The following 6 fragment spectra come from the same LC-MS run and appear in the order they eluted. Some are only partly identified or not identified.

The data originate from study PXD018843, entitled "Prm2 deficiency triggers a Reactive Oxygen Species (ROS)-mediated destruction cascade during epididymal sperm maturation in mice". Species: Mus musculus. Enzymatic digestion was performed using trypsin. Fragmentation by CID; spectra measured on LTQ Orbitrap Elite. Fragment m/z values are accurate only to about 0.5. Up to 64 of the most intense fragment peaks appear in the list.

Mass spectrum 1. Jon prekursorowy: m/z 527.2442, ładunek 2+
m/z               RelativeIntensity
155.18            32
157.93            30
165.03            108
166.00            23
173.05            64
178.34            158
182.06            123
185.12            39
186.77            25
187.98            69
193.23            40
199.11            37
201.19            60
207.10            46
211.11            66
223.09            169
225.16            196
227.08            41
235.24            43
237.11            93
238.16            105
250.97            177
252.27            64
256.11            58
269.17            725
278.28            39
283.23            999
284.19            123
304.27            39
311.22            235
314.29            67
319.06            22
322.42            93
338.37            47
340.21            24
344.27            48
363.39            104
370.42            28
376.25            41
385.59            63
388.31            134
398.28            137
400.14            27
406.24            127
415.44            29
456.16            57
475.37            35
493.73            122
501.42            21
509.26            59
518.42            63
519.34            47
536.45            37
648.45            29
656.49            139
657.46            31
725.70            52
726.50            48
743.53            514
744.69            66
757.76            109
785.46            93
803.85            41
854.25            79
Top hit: YFSHIHSY
Confidence: very strong, 99%
Other candidates: none
Fragment annotation: 182.06 = y1, 269.17 = y2, 283.23 = a2, 311.22 = b2, 363.39 = y6-H2O 2+, 388.31 = y3-H2O, 398.28 = b3, 406.24 = y3, 648.45 = b5, 656.49 = y5, 657.46 = y5 M+1, 743.53 = y6, 744.69 = y6 M+1, 785.46 = b6

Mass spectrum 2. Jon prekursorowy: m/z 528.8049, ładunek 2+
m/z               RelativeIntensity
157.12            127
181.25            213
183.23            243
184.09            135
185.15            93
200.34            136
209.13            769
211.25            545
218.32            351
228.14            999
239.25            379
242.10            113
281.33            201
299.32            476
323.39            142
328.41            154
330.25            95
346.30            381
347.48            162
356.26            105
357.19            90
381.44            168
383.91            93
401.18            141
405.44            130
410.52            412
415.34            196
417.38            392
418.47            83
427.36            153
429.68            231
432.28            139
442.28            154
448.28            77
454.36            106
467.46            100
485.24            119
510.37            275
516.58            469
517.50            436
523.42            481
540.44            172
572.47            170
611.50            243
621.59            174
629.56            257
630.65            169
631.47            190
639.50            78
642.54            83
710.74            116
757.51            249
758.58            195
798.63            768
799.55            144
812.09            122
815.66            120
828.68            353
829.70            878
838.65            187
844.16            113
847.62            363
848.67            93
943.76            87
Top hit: INAQIVAQ[Deamidated]AK
Confidence: moderate, 65%
Other candidates: INAQIVAQAK as its M+1 isotope [very weak, 15%]; anything else [very weak, 20%]
Fragment annotation (first sequence): 200.34 = a2 or y2-H2O, 211.25 = b2-NH3, 218.32 = y2, 228.14 = b2, 281.33 = b3-H2O, 299.32 = b3, 330.25 = y3-NH3, 415.34 = y8 2+, 427.36 = b4, 540.44 = b5, 621.59 = b6-H2O, 639.50 = b6, 710.74 = b7, 829.70 = y8, 943.76 = y9

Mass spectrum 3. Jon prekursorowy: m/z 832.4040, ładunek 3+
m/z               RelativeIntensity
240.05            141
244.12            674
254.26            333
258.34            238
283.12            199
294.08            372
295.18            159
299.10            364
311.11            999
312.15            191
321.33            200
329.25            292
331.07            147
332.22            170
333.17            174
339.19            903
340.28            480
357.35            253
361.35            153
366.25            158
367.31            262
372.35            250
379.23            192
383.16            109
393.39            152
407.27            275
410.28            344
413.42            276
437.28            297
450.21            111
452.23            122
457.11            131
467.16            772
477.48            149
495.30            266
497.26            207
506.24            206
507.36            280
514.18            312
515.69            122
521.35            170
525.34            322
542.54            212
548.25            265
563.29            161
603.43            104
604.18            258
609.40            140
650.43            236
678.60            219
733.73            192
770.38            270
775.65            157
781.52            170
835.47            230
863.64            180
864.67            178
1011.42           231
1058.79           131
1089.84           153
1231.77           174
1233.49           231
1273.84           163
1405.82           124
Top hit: no peptide assigned

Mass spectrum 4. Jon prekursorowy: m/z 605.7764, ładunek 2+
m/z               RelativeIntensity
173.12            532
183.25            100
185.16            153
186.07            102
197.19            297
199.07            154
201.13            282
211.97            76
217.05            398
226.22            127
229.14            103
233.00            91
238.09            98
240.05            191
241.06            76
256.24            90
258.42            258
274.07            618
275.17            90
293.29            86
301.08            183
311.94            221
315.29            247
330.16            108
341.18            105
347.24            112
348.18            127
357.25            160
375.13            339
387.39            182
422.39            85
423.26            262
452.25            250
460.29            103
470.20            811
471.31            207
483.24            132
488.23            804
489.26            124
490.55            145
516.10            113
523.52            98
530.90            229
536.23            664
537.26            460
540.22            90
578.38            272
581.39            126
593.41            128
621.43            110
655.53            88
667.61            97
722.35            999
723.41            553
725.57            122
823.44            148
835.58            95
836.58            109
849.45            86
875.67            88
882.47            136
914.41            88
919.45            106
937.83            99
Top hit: SADTLWN[Deamidated]M[Oxidation]QK
Confidence: moderate, 80%
Other candidates: SADTLWNM[Oxidation]Q[Deamidated]K [very weak, 15%]
Fragment annotation (first sequence): 274.07 = b3, 275.17 = y2, 347.24 = a4, 375.13 = b4, 470.20 = b5-H2O, 471.31 = b5-H2O M+1, 488.23 = b5, 489.26 = b5 M+1, 537.26 = y4

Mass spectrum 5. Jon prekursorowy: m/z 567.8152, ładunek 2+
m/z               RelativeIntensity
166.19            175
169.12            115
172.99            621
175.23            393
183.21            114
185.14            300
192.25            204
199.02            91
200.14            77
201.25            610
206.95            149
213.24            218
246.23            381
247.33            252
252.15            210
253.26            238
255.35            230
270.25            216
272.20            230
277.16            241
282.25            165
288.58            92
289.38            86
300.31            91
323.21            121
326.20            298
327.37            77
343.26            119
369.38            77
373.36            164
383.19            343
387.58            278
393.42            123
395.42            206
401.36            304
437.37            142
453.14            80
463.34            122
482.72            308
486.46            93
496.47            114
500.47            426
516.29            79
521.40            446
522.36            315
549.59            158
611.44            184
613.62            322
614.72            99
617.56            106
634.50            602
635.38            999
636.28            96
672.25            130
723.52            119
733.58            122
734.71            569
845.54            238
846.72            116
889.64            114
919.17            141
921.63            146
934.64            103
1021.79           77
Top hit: LSSLVIQ[Deamidated]M[Oxidation]AR
Confidence: strong, 95%
Other candidates: none
Fragment annotation: 175.23 = y1, 183.21 = b2-H2O, 201.25 = b2, 246.23 = y2, 270.25 = b3-H2O, 373.36 = a4, 393.42 = y3, 401.36 = b4, 500.47 = b5, 522.36 = y4, 613.62 = b6, 614.72 = b6 M+1, 635.38 = y5, 636.28 = y5 M+1, 889.64 = b8, 934.64 = y8, 1021.79 = y9

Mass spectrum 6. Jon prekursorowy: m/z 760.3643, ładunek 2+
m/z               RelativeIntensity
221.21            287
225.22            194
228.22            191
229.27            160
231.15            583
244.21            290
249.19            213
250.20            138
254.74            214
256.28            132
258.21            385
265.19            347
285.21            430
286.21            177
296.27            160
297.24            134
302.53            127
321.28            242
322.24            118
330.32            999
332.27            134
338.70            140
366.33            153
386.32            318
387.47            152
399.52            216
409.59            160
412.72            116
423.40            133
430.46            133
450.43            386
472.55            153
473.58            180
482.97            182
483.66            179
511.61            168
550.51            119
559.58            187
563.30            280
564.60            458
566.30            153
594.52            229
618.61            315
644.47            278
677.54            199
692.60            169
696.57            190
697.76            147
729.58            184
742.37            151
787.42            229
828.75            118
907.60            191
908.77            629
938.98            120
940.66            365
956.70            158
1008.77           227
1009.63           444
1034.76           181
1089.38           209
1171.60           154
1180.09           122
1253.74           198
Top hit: FTVYTTN[Deamidated]ELQM[Oxidation]R
Confidence: moderate, 80%
Other candidates: FTVYTTNELQM[Oxidation]R as its M+1 isotope [very weak, 15%]
Fragment annotation (first sequence): 221.21 = a2, 231.15 = b2-H2O, 249.19 = b2, 330.32 = b3-H2O, 450.43 = y3, 511.61 = b4, 563.30 = y4, 594.52 = b5-H2O, 692.60 = y5, 908.77 = y7, 1009.63 = y8, 1253.74 = y10-H2O